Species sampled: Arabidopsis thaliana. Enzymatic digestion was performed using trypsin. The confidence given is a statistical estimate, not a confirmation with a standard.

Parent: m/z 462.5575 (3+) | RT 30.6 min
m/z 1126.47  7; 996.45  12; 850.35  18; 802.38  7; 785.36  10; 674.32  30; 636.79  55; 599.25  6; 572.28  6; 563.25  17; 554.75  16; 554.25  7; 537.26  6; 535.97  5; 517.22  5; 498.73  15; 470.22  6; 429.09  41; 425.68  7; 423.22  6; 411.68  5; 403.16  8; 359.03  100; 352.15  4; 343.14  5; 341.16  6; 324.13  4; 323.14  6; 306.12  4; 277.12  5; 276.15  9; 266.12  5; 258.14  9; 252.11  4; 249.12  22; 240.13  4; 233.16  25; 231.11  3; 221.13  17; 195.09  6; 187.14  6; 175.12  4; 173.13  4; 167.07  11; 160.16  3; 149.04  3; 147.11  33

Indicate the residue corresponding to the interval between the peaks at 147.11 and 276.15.
Difference 129.04, in line with glutamate (E) (residue mass 129.04).

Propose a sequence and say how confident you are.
{"IFEGHQHNFEK": "99%"}

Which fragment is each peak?
636.79 (y10++), 147.11 (y1), 674.32 (y5), 233.16 (a2), 249.12 (int. FE-CO), 563.25 (y9++), 498.73 (y8++), 996.45 (y8), 785.36 (y6-NH3), 258.14 (y2-H2O), 276.15 (y2), 802.38 (y6), 554.25 (y9-H2O++), 423.22 (y3), 195.09 (int. GH), 323.14 (int. GHQ), 470.22 (y7++), 537.26 (y4), 277.12 (int. FE), 517.22 (int. HQHN), 266.12 (int. HQ), 252.11 (int. HN), 306.12 (int. EGH-H2O), 324.13 (int. EGH)

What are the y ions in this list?
y1, y2, y3, y4, y5, y6, y7, y8, y9 and y10.

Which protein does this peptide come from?
At2g43770 (At2g43770, O22826), residues 263 to 273; number of other genes with the same peptide: 1.

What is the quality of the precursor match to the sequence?
-1.2 ppm, based on a calculated m/z of 462.5581.